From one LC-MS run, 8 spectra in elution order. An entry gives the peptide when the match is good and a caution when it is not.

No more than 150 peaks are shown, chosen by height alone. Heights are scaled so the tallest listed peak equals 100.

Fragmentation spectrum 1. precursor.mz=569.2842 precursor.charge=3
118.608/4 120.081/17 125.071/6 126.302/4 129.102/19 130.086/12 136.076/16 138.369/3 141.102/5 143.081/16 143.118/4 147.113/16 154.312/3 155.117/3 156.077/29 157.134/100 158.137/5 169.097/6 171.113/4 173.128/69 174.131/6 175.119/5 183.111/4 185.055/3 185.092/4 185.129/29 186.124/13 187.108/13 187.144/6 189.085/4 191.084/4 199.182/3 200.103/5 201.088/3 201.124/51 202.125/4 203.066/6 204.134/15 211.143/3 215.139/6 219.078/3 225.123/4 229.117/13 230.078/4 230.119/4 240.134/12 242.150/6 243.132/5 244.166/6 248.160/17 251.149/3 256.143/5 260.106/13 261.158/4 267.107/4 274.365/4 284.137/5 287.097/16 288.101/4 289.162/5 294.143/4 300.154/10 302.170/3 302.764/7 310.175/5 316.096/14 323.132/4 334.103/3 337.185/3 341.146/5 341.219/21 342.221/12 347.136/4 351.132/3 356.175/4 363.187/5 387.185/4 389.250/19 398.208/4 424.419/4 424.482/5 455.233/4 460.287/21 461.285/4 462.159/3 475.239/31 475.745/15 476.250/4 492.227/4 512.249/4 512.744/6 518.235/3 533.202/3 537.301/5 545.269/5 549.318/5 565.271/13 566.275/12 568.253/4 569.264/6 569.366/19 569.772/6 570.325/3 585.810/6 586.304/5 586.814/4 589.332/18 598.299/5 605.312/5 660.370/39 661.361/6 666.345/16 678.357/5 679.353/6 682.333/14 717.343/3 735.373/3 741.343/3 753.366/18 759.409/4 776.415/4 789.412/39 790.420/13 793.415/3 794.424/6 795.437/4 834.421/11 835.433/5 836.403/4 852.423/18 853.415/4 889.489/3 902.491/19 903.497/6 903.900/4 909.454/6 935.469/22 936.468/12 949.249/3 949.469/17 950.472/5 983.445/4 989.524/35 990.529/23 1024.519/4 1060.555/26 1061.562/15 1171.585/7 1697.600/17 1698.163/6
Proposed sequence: ALDSMQASLEAEAK[Carbamidomethyl]GK
Chance of being right: 0.75
Next best: n/a
Fragment matches: 129.102 (y1-H2O) | 130.086 (y1-NH3) | 147.113 (y1) | 157.134 (a2) | 158.137 (a2 13C) | 185.129 (b2) | 186.124 (y2-H2O) | 187.108 (y2-NH3) | 204.134 (y2) | 300.154 (b3) | 316.096 (int DSM-H2O) | 334.103 (int DSM) | 347.136 (int SMQ) | 387.185 (b4) | 389.250 (y3) | 460.287 (y4) | 585.810 (y11-H2O++) | 586.304 (y11-NH3++) | 589.332 (y5) | 660.370 (y6) | 789.412 (y7) | 790.420 (y7 13C) | 902.491 (y8) | 903.497 (y8 13C) | 989.524 (y9) | 990.529 (y9 13C) | 1060.555 (y10) | 1061.562 (y10 13C) | 1171.585 (y11-NH3)

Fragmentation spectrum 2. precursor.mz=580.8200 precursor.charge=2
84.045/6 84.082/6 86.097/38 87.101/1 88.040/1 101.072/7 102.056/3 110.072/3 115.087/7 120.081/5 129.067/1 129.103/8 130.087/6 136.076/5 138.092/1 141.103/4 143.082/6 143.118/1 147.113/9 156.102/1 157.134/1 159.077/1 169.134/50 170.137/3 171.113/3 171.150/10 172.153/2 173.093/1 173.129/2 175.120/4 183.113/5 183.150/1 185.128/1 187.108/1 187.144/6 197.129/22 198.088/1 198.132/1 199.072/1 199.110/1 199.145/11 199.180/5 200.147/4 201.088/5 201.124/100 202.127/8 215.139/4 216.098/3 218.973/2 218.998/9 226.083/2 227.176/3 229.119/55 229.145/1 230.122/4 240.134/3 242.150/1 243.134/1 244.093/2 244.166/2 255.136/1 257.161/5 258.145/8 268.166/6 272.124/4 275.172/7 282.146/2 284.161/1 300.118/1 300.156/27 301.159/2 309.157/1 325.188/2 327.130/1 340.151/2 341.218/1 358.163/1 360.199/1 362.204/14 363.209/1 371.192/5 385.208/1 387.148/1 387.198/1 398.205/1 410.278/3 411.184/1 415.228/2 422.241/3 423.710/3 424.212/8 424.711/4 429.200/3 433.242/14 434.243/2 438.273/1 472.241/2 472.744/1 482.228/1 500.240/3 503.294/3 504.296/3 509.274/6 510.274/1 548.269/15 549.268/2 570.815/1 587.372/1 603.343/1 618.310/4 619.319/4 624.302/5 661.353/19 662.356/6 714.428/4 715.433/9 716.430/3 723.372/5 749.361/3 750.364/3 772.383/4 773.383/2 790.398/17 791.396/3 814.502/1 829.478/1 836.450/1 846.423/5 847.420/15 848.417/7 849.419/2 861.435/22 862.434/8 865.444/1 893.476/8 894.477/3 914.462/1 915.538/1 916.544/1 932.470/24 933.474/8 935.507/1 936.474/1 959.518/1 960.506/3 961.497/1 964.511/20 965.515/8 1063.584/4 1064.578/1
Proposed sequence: PVAGLVDSFQK
Chance of being right: 0.99
Next best: n/a
Calculated monoisotopic mass: 1159.6237 Da
Fragment matches: 84.045 (immonium Q-NH3) | 84.082 (immonium K-NH3) | 86.097 (immonium L/I) | 87.101 (immonium L/I 13C) | 88.040 (immonium D) | 101.072 (immonium Q) | 120.081 (immonium F) | 129.103 (y1-H2O) | 130.087 (y1-NH3) | 147.113 (y1) | 169.134 (a2) | 170.137 (a2 13C) | 197.129 (b2) | 198.132 (b2 13C) | 242.150 (int AGL) | 257.161 (y2-H2O) | 258.145 (y2-NH3) | 268.166 (b3) | 275.172 (y2) | 325.188 (b4) | 341.218 (int VAGL) | 385.208 (int GLVD) | 410.278 (a5) | 422.241 (y3) | 438.273 (b5) | 509.274 (y4) | 510.274 (y4 13C) | 624.302 (y5) | 723.372 (y6) | 836.450 (y7) | 893.476 (y8) | 894.477 (y8 13C) | 964.511 (y9) | 965.515 (y9 13C) | 1063.584 (y10) | 1064.578 (y10 13C)

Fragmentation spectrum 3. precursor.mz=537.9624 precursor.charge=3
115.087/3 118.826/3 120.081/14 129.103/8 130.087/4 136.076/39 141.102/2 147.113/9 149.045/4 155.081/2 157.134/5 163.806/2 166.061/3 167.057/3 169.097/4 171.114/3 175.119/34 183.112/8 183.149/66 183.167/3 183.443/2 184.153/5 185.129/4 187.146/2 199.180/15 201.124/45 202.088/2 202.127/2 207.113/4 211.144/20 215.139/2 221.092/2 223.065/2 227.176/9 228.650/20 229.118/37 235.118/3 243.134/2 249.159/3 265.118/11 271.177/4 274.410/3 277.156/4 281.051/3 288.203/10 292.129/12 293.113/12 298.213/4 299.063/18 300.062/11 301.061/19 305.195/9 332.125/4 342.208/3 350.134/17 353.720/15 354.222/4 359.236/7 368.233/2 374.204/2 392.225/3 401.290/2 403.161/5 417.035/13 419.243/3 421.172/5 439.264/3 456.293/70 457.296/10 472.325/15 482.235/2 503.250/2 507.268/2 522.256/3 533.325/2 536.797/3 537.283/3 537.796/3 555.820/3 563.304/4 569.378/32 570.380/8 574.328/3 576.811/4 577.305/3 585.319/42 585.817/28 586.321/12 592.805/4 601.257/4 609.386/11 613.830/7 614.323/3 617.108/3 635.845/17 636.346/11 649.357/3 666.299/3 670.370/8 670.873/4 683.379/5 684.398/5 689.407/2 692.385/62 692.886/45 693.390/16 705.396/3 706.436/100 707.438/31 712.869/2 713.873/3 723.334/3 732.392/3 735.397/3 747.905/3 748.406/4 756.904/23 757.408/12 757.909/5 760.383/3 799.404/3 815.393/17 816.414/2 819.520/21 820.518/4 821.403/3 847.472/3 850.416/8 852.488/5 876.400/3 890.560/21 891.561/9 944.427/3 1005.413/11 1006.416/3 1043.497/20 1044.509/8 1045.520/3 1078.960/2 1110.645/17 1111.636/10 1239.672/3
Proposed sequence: unassigned

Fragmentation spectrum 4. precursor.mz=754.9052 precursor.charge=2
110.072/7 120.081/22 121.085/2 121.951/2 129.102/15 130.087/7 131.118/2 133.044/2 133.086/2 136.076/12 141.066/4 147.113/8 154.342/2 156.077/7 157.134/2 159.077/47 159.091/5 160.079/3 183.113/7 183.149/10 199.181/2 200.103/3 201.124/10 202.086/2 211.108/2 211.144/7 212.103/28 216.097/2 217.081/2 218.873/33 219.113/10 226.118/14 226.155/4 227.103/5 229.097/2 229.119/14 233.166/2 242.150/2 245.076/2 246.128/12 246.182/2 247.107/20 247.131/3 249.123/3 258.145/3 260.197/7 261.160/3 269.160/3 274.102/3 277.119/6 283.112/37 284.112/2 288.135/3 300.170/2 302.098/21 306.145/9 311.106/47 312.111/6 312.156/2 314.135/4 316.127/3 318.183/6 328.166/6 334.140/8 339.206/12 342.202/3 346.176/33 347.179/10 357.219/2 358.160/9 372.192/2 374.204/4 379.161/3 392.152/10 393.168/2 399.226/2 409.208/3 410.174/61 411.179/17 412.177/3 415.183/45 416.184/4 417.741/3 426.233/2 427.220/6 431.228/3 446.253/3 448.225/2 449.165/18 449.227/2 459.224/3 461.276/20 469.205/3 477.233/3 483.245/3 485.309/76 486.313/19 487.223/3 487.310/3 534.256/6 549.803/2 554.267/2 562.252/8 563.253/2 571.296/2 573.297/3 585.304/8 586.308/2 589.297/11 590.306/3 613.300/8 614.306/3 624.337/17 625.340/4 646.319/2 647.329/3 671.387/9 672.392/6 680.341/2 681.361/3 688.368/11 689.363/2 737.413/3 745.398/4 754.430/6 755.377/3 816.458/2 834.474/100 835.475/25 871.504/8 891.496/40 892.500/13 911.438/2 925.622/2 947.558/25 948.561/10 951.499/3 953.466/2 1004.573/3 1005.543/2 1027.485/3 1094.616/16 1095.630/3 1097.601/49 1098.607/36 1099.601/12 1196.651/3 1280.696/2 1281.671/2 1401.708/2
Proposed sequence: LDE[Carbamidomethyl]FLPIYSQVK
Chance of being right: 0.70
Next best: n/a
Fragment matches: 120.081 (immonium F) | 121.085 (immonium F 13C) | 129.102 (y1-H2O) | 130.087 (y1-NH3) | 136.076 (immonium Y) | 147.113 (y1) | 201.124 (a2) | 211.108 (b2-H2O) | 229.119 (b2) | 246.182 (y2) | 379.161 (int YSQ) | 415.183 (b3) | 416.184 (b3 13C) | 417.741 (y7++) | 449.165 (int DE[Carbamidomethyl]F) | 461.276 (y4) | 534.256 (a4) | 562.252 (b4) | 563.253 (b4 13C) | 589.297 (int PIYSQ) | 624.337 (y5) | 625.340 (y5 13C) | 688.368 (int PIYSQV) | 816.458 (y7-H2O) | 834.474 (y7) | 835.475 (y7 13C) | 947.558 (y8) | 948.561 (y8 13C) | 1280.696 (y10)

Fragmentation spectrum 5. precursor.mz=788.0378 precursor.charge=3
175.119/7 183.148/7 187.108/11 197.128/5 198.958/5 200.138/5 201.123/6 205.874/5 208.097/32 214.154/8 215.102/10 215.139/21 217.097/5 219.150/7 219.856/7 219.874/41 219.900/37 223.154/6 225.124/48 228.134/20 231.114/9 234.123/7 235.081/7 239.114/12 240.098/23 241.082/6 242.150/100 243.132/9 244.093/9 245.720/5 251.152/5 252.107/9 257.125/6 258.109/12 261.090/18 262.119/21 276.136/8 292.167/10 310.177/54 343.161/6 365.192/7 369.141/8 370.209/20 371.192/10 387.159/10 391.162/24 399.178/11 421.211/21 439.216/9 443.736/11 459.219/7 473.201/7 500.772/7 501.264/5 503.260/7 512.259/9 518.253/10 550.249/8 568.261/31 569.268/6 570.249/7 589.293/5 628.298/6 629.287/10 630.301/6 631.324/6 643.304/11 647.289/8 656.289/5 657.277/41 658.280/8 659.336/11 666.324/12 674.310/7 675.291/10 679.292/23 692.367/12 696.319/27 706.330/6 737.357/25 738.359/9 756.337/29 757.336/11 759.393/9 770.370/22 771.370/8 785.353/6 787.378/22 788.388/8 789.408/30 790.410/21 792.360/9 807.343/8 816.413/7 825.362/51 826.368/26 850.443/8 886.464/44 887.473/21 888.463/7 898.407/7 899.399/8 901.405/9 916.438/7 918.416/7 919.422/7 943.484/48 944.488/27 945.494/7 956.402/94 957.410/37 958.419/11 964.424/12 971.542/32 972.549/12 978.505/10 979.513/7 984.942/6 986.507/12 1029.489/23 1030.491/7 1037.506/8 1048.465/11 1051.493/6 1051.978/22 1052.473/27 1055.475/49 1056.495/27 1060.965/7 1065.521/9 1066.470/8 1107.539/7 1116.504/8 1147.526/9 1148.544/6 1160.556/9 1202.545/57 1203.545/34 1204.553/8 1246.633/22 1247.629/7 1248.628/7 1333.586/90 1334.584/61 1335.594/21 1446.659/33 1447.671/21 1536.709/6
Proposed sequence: LQQ[Deamidated]FFNHIMFVMEQEEYK
Chance of being right: 0.60
Next best: LQQFFN[Deamidated]HIMFVMEQEEYK (0.35)
Fragment matches, taking the likeliest candidate: 214.154 (a2) | 223.154 (int HI-CO) | 225.124 (b2-NH3) | 231.114 (int VM) | 234.123 (int FN-CO) | 242.150 (b2) | 251.152 (int HI) | 252.107 (int NH) | 258.109 (int QQ[Deamidated]) | 261.090 (int ME) | 262.119 (int FN) | 292.167 (y2-H2O) | 310.177 (y2) | 365.192 (int NHI) | 371.192 (b3) | 399.178 (int FNH) | 421.211 (y3-H2O) | 439.216 (y3) | 512.259 (int FNHI) | 518.253 (b4) | 550.249 (y4-H2O) | 568.261 (y4) | 569.268 (y4 13C) | 679.292 (y5-NH3) | 696.319 (y5) | 792.360 (y12++) | 807.343 (y6-H2O) | 825.362 (y6) | 826.368 (y6 13C) | 898.407 (b7-H2O) | 899.399 (b7-NH3) | 916.438 (b7) | 956.402 (y7) | 957.410 (y7 13C) | 958.419 (y7 13C2) | 1051.978 (y16-H2O++) | 1052.473 (y16-H2O++ 13C) | 1055.475 (y8) | 1060.965 (y16++) | 1116.504 (y17-NH3++) | 1160.556 (b9) | 1202.545 (y9) | 1203.545 (y9 13C) | 1204.553 (y9 13C2) | 1333.586 (y10) | 1334.584 (y10 13C) | 1335.594 (y10 13C2) | 1446.659 (y11) | 1447.671 (y11 13C)

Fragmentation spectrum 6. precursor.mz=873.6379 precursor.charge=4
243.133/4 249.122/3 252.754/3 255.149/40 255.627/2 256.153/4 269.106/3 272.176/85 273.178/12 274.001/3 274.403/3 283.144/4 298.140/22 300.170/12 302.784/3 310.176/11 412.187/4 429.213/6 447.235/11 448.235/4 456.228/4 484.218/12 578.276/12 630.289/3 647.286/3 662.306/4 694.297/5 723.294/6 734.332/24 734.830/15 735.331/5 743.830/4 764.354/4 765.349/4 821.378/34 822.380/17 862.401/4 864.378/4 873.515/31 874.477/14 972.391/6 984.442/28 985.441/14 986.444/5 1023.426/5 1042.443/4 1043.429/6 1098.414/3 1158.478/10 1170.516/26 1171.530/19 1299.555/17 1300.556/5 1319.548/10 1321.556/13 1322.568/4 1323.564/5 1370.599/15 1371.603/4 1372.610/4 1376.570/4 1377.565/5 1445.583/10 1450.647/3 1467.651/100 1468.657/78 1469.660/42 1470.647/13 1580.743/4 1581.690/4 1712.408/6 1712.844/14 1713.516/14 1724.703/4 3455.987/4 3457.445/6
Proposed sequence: WIEFAPHVNMDYDGSM[Oxidation]IPAEWYGWMHYK picked at isotope +2
Chance of being right: 0.65
Next best: WIEFAPHVNM[Oxidation]DYDGSMIPAEWYGWMHYK picked at isotope +2 (0.30)
Fragment matches, taking the likeliest candidate: 243.133 (int IE) | 269.106 (int MH) | 272.176 (a2) | 273.178 (a2 13C) | 298.140 (int PAE) | 300.170 (b2) | 310.176 (y2) | 429.213 (b3) | 447.235 (y3) | 448.235 (y3 13C) | 484.218 (int PAEW) | 578.276 (y4) | 647.286 (int PAEWY) | 694.297 (int PHVNMD) | 734.332 (y11++) | 734.830 (y11++ 13C) | 735.331 (y11++ 13C2) | 743.830 (b12-NH3++) | 764.354 (y5) | 821.378 (y6) | 822.380 (y6 13C) | 984.442 (y7) | 985.441 (y7 13C) | 986.444 (y7 13C2) | 1170.516 (y8) | 1299.555 (y9) | 1300.556 (y9 13C) | 1370.599 (y10) | 1371.603 (y10 13C) | 1372.610 (y10 13C2) | 1467.651 (y11) | 1468.657 (y11 13C) | 1469.660 (y11 13C2) | 1580.743 (y12)

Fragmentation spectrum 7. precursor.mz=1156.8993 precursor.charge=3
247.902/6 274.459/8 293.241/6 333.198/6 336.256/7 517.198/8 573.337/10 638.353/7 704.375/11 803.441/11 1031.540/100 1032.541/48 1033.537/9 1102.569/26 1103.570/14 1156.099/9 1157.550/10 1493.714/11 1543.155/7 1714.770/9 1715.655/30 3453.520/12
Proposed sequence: INPVDVLDTSSEC[Carbamidomethyl]IN[Deamidated]GFIDYLAPMVMPTSLR
Chance of being right: 0.45
Next best: INPVDVLDTSSEC[Carbamidomethyl]INGFIDYLAPMVMPTSLR picked at isotope +1 (0.10)
Fragment matches, taking the likeliest candidate: 573.337 (y5) | 638.353 (b6) | 704.375 (y6) | 803.441 (y7) | 1031.540 (y9) | 1032.541 (y9 13C) | 1033.537 (y9 13C2) | 1102.569 (y10) | 1103.570 (y10 13C)

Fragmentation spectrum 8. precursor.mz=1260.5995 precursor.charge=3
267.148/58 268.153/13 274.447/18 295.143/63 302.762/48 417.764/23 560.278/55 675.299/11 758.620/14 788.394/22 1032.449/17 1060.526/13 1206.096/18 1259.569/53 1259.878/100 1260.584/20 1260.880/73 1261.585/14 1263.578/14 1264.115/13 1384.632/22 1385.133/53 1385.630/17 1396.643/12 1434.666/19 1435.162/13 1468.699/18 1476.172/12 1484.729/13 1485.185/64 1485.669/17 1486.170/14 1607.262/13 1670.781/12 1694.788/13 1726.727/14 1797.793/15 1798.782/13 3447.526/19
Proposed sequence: FFVSSGSVTVNEDSSVQVLAEEAHN[Deamidated]IEDIDANEAR
Chance of being right: 0.20
Next best: FFVSSGSVTVNEDSSVQ[Deamidated]VLAEEAHNIEDIDANEAR (0.15)
Fragment matches, taking the likeliest candidate: 267.148 (a2) | 268.153 (a2 13C) | 295.143 (b2) | 560.278 (y5) | 675.299 (y6) | 788.394 (y7) | 1032.449 (y9) | 1260.584 (parent+++) | 1263.578 (y23++) | 1385.133 (y25++) | 1385.630 (y25++ 13C) | 1434.666 (y26++) | 1435.162 (y26++ 13C) | 1476.172 (y27-H2O++) | 1485.185 (y27++) | 1694.788 (b32-NH3++) | 1726.727 (y15) | 1797.793 (y16) | 1798.782 (y16 13C)

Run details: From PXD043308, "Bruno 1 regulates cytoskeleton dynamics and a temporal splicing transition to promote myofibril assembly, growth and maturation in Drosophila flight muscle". The sample under study is from Drosophila melanogaster. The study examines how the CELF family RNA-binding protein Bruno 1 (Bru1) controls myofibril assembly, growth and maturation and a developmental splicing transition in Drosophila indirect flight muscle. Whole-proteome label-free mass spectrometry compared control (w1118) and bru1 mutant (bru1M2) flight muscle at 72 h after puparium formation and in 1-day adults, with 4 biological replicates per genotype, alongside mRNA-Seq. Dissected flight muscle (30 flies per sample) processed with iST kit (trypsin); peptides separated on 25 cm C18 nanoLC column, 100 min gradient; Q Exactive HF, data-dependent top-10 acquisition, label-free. Experimental condition: material: flight muscle. Proteins were cut into peptides with trypsin. Peptides were fragmented with HCD and the spectra were recorded on Q Exactive HF.